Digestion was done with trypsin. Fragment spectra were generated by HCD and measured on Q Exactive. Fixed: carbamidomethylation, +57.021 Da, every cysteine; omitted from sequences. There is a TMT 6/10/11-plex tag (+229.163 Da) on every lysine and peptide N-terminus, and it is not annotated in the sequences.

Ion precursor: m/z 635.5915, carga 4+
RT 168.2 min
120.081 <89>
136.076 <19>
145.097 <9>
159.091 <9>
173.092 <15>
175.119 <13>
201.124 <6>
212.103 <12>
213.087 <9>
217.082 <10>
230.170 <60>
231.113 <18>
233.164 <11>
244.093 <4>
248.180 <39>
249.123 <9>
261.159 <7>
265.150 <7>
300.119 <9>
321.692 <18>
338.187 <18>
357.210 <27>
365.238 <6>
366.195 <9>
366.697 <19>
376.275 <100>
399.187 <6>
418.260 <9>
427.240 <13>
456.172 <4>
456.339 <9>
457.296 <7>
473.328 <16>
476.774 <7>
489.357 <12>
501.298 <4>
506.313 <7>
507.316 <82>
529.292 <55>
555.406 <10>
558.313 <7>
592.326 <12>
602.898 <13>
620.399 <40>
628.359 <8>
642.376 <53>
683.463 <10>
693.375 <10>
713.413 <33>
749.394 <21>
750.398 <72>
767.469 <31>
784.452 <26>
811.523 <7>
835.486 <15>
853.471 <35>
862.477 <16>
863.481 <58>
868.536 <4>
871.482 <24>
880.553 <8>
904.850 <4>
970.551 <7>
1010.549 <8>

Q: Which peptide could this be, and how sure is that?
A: NGQLAASVETAGDSELFLMK (very strong, 99%)

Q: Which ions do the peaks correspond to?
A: 120.08 imm F; 145.10 TA-CO internal; 173.09 TA internal; 217.08 SE internal; 230.17 intact tag; 233.16 LF-CO internal; 244.09 AGD internal; 261.16 LF internal; 376.28 y1; 501.30 a3; 507.32 y2; 529.29 b3; 620.40 y3; 642.38 b4; 713.41 b5; 767.47 y4; 784.45 b6; 853.47 b7-H2O; 871.48 b7; 880.55 y5; 970.55 b8

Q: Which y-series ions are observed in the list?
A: y1, y2, y3, y4 and y5.